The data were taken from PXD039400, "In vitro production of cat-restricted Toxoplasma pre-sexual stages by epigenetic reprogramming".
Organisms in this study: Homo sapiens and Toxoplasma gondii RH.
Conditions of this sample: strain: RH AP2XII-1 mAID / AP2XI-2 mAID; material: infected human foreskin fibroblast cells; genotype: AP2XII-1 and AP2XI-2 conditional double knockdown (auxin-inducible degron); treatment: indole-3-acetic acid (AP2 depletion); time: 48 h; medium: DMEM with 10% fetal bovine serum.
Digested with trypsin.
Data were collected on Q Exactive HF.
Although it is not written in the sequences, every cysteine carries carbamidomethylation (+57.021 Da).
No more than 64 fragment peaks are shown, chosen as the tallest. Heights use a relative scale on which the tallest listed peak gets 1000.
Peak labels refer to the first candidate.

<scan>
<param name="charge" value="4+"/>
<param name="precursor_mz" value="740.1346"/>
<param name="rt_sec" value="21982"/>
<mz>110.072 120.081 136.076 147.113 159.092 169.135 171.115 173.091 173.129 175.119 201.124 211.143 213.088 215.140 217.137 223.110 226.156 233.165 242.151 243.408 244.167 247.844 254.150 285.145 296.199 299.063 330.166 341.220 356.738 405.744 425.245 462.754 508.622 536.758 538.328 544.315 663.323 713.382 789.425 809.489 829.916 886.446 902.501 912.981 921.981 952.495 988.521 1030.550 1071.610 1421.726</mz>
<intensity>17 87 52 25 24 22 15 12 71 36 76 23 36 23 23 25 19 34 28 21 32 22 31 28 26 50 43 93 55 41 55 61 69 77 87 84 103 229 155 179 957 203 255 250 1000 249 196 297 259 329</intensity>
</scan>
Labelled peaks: {"y1": 175.12, "y6": 809.49, "y7^2": 462.75, "y11^2": 663.32, "y14^2": 829.92, "y15^2": 886.45, "y16^2": 921.98, "b2": 201.12, "y16-H2O^2": 912.98, "b3-H2O": 254.15, "a2": 173.13, "a3": 244.17, "int VA": 171.12, "imm H": 110.07, "imm F": 120.08, "imm W": 159.09}
Peptide: TVASWGVDWIALSFVQSADDVHELRR (0.90)
Calculated monoisotopic mass: 2956.4832 Da | Bonds covered: 8 of 25 | Organism: Toxoplasma gondii | Precursor neutral mass: 2956.509 Da